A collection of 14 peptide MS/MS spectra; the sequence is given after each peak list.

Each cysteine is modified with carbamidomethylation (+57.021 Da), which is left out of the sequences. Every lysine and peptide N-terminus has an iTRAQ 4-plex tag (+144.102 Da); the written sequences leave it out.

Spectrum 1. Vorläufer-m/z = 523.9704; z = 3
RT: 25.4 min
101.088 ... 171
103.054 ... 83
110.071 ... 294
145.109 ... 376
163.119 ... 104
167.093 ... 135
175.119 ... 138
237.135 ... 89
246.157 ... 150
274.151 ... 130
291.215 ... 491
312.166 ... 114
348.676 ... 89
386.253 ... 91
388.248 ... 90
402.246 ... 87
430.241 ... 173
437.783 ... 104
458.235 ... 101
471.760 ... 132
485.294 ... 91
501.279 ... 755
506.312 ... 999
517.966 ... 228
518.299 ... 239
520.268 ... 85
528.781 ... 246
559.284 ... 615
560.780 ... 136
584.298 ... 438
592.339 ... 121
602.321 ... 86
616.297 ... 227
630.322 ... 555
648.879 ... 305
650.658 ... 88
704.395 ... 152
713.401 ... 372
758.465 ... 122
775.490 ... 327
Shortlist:
* ELGDHVTNLRK - almost certain
Fragment assignments: y(1) (291.215); y(5) (775.490); y(5)++ (388.248); y(6)++ (437.783); y(7)++ (506.312); y(9)++ (592.339); y(10)++ (648.879); b(1) (274.151); b(4) (559.284); b(5)++ (348.676); y(5)-NH3 (758.465); a(1) (246.157); precursor-H2O+++ (517.966); precursor-NH3+++ (518.299); HV internal (237.135); Imm-H (110.071); cleaved tag (145.109)

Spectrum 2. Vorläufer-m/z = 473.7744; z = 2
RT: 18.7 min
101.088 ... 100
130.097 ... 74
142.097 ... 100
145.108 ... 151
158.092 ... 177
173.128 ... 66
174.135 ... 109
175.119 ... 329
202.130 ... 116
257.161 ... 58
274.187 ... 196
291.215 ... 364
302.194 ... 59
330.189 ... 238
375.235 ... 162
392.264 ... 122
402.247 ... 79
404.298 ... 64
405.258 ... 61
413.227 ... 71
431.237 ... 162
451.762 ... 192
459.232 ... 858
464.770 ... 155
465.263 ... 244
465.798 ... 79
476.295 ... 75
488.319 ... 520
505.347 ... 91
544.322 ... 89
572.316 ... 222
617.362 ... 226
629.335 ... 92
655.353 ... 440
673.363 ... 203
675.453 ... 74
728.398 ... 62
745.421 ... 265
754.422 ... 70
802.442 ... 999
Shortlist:
* GQEITVR - almost certain
Fragment assignments: y(1) (175.119); y(2) (274.187); y(3) (375.235); y(4) (488.319); y(5) (617.362); y(6) (745.421); b(1) (202.130); b(2) (330.189); b(3) (459.232); b(4) (572.316); b(5) (673.363); y(1)-NH3 (158.092); y(2)-NH3 (257.161); y(6)-NH3 (728.398); b(5)-H2O (655.353); b(6)-H2O (754.422); a(1) (174.135); a(2) (302.194); a(3) (431.237); a(4) (544.322); precursor-H2O++ (464.770); precursor-NH3++ (465.263); cleaved tag (145.108)

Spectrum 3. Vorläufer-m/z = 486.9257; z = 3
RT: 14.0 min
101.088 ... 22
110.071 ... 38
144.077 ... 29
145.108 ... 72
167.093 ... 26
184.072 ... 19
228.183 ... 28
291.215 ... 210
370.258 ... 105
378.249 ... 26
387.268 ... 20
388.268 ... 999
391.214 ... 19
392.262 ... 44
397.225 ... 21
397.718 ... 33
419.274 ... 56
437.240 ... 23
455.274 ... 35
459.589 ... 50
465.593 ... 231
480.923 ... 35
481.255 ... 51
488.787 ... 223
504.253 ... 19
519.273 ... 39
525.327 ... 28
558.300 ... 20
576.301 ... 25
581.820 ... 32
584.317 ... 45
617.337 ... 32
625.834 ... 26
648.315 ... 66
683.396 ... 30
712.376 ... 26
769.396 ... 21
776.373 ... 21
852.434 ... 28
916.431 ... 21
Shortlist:
* VM[+15.9949]QEQGTHPK - almost certain
Fragment assignments: y(1) (291.215); y(2) (388.268); y(3) (525.327); y(5) (683.396); b(2) (391.214); b(3) (519.273); b(4) (648.315); b(5) (776.373); y(2)-H2O (370.258); y(6)-H2O++ (397.225); y(6)-NH3++ (397.718); b(3)-CH4SO (455.274); b(4)-CH4SO (584.317); b(5)-CH4SO (712.376); b(6)-CH4SO (769.396); b(7)-H2O (916.431); precursor-CH4SO+++ (465.593); precursor-H2O+++ (480.923); precursor-NH3+++ (481.255); Imm-H (110.071); cleaved tag (145.108)

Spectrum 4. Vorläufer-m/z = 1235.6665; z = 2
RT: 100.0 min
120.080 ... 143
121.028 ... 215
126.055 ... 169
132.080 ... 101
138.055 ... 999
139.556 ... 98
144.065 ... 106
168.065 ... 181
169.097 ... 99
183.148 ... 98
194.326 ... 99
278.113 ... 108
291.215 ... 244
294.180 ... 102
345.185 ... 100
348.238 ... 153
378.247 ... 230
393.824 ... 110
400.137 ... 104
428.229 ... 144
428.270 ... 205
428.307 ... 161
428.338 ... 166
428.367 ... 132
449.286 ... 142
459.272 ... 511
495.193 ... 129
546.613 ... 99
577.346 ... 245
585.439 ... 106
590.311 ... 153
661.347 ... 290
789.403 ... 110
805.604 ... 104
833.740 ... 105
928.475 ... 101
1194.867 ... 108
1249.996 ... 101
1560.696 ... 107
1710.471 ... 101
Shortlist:
* VSQMAQYFEPLTLAAVGAASK - highly likely
Fragment assignments: y(1) (291.215); y(2) (378.247); y(3) (449.286); y(5) (577.346); b(3) (459.272); b(4) (590.311); b(5) (661.347); b(6) (789.403); Imm-F (120.080)

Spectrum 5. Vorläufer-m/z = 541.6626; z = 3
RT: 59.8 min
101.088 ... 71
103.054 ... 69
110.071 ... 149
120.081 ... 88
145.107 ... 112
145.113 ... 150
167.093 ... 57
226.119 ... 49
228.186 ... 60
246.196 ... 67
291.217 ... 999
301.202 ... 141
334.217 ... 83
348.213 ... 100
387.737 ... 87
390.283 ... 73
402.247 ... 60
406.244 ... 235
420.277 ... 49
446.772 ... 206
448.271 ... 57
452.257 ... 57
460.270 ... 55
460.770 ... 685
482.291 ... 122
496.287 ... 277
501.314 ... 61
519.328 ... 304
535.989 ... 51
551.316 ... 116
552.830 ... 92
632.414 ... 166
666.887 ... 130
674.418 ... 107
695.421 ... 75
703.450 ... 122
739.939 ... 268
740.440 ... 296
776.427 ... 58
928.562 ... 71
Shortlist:
* MFKPQALLDK - almost certain
Fragment assignments: y(1) (291.217); y(2) (406.244); y(3) (519.328); y(4) (632.414); y(5) (703.450); y(7) (928.562); y(9)++ (674.418); b(3) (695.421); b(3)++ (348.213); b(5)++ (460.770); b(6)++ (496.287); b(7)++ (552.830); b(9)++ (666.887); y(3)-H2O (501.314); b(4)-H2O++ (387.737); b(5)-NH3++ (452.257); precursor-NH3+++ (535.989); PQ internal (226.119); FK internal (420.277); Imm-F (120.081)

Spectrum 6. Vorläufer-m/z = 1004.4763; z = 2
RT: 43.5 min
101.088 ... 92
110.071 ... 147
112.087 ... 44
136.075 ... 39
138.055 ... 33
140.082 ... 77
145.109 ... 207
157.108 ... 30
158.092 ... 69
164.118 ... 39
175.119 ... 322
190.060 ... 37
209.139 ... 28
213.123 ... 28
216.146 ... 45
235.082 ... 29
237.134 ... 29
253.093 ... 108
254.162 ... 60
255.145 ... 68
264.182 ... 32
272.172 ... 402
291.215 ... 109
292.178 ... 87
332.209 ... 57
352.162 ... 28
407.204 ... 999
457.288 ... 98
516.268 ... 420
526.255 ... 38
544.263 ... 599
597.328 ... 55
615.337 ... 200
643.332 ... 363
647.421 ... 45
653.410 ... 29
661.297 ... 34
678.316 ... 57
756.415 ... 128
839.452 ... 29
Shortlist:
* FDHVITNMNNNYEPR - almost certain
Fragment assignments: y(1) (175.119); y(2) (272.172); y(5) (678.316); b(1) (292.178); b(2) (407.204); b(3) (544.263); b(4) (643.332); b(5) (756.415); y(1)-H2O (157.108); y(1)-NH3 (158.092); y(2)-H2O (254.162); y(2)-NH3 (255.145); y(5)-NH3 (661.297); b(3)-H2O (526.255); b(6)-H2O (839.452); a(1) (264.182); a(3) (516.268); a(4) (615.337); HV-CO internal (209.139); HV internal (237.134); DH internal (253.093); DHV internal (352.162); Imm-H (110.071); Imm-R-NH3 (112.087); Imm-Y (136.075); cleaved tag (145.109)

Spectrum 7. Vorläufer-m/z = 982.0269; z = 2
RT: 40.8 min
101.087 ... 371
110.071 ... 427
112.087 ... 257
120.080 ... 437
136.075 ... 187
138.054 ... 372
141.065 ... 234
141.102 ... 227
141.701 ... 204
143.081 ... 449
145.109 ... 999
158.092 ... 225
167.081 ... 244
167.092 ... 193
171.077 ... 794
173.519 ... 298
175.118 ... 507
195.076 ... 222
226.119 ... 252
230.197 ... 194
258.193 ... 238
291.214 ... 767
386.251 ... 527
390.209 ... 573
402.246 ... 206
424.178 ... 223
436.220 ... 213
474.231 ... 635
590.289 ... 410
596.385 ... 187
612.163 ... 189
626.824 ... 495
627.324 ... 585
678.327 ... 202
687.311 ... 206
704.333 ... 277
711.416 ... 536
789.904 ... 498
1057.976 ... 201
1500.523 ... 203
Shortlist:
* LQPLDFKENAEQSR - almost certain
Fragment assignments: y(1) (175.118); y(3) (390.209); y(5) (590.289); y(6) (704.333); y(9)++ (626.824); b(1) (258.193); b(2) (386.251); b(4) (596.385); b(5) (711.416); y(1)-NH3 (158.092); y(6)-NH3 (687.311); a(1) (230.197); Imm-R-NH3 (112.087); Imm-F (120.080); cleaved tag (145.109); y(9)++ isotope (627.324)

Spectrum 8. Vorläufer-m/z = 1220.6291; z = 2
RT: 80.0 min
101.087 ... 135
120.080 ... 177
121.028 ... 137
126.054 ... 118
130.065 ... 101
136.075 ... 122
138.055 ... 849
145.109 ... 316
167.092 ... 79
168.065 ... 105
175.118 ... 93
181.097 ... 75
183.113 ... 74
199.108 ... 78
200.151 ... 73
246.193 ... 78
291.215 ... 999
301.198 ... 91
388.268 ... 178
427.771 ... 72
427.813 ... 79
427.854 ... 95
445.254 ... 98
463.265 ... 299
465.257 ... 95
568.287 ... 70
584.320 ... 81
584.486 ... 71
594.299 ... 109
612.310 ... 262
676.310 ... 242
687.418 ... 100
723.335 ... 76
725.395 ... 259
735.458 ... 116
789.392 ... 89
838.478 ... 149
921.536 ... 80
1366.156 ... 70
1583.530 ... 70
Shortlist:
* M[+15.9949]GPTELLIEMEDWKGDK - highly likely
Fragment assignments: y(1) (291.215); y(3) (463.265); y(4) (735.458); y(5) (921.536); b(5) (676.310); b(6) (789.392); y(3)-H2O (445.254); b(5)-CH4SO (612.310); b(6)-CH4SO (725.395); b(7)-CH4SO (838.478); cleaved tag (145.109)

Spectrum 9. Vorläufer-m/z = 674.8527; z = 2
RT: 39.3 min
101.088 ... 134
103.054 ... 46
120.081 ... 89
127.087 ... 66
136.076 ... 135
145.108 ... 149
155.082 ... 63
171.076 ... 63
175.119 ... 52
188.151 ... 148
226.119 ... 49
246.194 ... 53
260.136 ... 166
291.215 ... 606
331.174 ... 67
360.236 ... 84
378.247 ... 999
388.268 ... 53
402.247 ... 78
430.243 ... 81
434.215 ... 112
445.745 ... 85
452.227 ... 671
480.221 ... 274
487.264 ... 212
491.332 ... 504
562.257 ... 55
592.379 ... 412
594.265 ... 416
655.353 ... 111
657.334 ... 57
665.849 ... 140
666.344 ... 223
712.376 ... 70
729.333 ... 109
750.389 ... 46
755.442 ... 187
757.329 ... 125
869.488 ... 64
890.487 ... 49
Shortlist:
* DGYNYTLSK - almost certain
Fragment assignments: y(1) (291.215); y(2) (378.247); y(3) (491.332); y(4) (592.379); y(5) (755.442); y(6) (869.488); b(1) (260.136); b(3) (480.221); b(4) (594.265); b(5) (757.329); y(2)-H2O (360.236); a(3) (452.227); a(5) (729.333); precursor-H2O++ (665.849); precursor-NH3++ (666.344); Imm-Y (136.076); cleaved tag (145.108)

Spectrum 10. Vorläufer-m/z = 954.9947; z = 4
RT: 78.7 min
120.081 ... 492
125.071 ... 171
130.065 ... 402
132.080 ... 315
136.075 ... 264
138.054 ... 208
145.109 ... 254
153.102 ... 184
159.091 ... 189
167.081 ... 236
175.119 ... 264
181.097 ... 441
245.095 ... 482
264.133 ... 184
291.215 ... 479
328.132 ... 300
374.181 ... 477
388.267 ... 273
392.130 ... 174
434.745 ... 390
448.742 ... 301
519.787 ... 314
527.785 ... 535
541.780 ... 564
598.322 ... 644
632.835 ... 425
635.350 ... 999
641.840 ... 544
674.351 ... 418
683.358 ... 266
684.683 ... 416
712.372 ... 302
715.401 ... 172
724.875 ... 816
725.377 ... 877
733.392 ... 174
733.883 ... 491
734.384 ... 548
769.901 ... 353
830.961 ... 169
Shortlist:
* NDKSYWLSTTAPLPM[+15.9949]M[+15.9949]PVAEDEIKPYISR - highly likely
Fragment assignments: y(1) (175.119); y(5) (635.350); y(13)++ (830.961); y(16)+++ (684.683); b(2) (374.181); b(5)++ (448.742); b(6)++ (541.780); b(7)++ (598.322); b(8)++ (641.840); b(4)-H2O (715.401); b(8)-H2O++ (632.835); b(9)-H2O++ (683.358); b(10)-H2O++ (733.883); b(11)-NH3++ (769.901); PM[+15.9949] internal (245.095); PM[+15.9949]M[+15.9949] internal (392.130); Imm-Y (136.075); Imm-W (159.091); cleaved tag (145.109); b(10)-H2O++ isotope (734.384)

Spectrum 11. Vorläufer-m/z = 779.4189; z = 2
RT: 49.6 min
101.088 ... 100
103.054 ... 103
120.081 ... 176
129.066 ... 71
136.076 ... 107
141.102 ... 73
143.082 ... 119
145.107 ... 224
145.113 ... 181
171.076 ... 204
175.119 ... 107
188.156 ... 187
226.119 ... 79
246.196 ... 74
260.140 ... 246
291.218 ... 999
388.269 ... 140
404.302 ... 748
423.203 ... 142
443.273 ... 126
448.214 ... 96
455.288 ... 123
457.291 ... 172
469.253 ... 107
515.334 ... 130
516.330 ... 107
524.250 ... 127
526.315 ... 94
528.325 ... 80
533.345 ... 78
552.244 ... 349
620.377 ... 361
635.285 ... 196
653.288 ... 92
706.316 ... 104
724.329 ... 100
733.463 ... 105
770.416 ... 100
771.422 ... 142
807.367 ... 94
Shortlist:
* DYETATLSEIK - almost certain
Fragment assignments: y(1) (291.218); y(2) (404.302); y(3) (533.345); y(4) (620.377); y(5) (733.463); b(1) (260.140); b(2) (423.203); b(3) (552.244); b(4) (653.288); b(5) (724.329); y(3)-H2O (515.334); b(4)-H2O (635.285); b(5)-H2O (706.316); b(6)-H2O (807.367); a(3) (524.250); precursor-H2O++ (770.416); Imm-Y (136.076)

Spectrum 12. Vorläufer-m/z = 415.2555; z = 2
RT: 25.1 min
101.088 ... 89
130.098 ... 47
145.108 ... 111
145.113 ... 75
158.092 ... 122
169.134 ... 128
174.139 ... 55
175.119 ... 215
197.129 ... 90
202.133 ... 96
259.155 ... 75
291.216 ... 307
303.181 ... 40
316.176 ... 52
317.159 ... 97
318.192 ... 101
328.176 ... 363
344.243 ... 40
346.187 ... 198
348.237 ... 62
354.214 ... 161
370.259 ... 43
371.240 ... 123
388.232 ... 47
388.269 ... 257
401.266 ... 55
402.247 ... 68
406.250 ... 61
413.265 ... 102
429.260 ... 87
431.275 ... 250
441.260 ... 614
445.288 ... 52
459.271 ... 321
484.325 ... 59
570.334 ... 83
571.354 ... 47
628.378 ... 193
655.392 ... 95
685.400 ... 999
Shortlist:
* GGSLPVR - almost certain
Fragment assignments: y(1) (175.119); y(3) (371.240); y(4) (484.325); y(5) (571.354); y(6) (628.378); b(1) (202.133); b(2) (259.155); b(3) (346.187); b(4) (459.271); b(6) (655.392); y(1)-NH3 (158.092); y(3)-NH3 (354.214); b(3)-H2O (328.176); b(4)-H2O (441.260); a(1) (174.139); a(3) (318.192); a(4) (431.275); precursor-H2O++ (406.250); PV-CO internal (169.134); PV internal (197.129); cleaved tag (145.108)

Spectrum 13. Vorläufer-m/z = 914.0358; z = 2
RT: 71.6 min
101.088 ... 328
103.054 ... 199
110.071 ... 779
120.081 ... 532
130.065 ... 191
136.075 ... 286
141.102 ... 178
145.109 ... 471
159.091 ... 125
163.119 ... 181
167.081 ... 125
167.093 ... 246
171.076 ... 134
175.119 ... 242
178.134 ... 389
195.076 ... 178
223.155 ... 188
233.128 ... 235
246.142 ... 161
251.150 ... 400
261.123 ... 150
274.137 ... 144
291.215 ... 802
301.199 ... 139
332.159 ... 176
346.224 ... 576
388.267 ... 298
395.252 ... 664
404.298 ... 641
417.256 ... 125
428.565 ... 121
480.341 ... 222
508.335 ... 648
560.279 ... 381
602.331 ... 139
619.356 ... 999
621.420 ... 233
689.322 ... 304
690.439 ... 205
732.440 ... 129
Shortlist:
* IHLISTQSAIPYALR - highly likely
Fragment assignments: y(1) (175.119); y(5) (619.356); y(6) (732.440); b(2) (395.252); b(3) (508.335); b(4) (621.420); y(5)-NH3 (602.331); b(5)-H2O (690.439); a(3) (480.341); PYA internal (332.159); Imm-H (110.071); Imm-Y (136.075); cleaved tag (145.109)

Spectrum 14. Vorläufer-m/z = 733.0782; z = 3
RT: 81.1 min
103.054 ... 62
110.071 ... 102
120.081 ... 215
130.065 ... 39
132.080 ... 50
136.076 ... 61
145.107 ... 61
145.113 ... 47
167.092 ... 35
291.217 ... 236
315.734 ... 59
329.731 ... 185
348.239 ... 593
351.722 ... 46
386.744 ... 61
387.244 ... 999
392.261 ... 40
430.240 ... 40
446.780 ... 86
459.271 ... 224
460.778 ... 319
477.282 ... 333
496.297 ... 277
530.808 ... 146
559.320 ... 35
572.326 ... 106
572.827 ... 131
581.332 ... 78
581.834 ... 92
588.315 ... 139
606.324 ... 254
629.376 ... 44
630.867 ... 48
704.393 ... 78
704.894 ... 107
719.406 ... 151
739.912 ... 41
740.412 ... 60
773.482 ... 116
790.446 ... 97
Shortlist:
* KLQDFASTVEALEEGK - highly likely
Fragment assignments: y(1) (291.217); y(2) (348.239); y(3) (477.282); y(4) (606.324); y(5) (719.406); y(6) (790.446); b(3)++ (329.731); b(4) (773.482); b(4)++ (387.244); b(5)++ (460.778); b(6)++ (496.297); b(10)++ (704.393); b(11)++ (739.912); y(3)-H2O (459.271); y(4)-H2O (588.315); b(7)-H2O++ (530.808); b(8)-H2O++ (581.332); b(9)-H2O++ (630.867); Imm-F (120.081); b(8)-H2O++ isotope (581.834); b(10)++ isotope (704.894); b(11)++ isotope (740.412)

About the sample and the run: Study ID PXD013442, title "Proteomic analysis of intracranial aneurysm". Source species: Homo sapiens. Experimental condition: material: brain vessel tissue; groups in itraq mix: control and three intracranial aneurysm subgroups (pooled). enzyme=trypsin. Fragmentation was carried out by HCD, with LTQ Orbitrap as the instrument.